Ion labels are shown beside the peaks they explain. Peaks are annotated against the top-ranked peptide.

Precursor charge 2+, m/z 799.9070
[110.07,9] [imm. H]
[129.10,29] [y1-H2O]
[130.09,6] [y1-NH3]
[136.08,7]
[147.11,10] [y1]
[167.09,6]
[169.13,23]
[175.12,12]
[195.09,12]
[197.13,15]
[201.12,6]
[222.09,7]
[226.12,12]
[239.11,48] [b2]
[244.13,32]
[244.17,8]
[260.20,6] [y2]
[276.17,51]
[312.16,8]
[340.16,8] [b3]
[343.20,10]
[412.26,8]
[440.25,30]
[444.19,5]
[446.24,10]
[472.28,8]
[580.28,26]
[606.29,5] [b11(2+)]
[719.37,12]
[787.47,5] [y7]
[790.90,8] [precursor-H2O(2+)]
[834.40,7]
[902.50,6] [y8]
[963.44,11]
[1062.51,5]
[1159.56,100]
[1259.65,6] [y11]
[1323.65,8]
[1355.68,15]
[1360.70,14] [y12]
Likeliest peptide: THTEDIDATVQQIK
Confidence: very high, 99%
Also possible: n/a
PTMs: none
Molecular formula: C67H111N19O26
Calculated mass: 1597.7948 Da
Error: +2.9 ppm
Share of listed intensity explained: 26%
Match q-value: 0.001
Residues the ladder does not order: T1-H2, E4-I6, A8-Q11

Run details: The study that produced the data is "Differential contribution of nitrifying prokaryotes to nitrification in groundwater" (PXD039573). Protein cleavage by trypsin. Data were collected with HCD fragmentation on Q Exactive HF.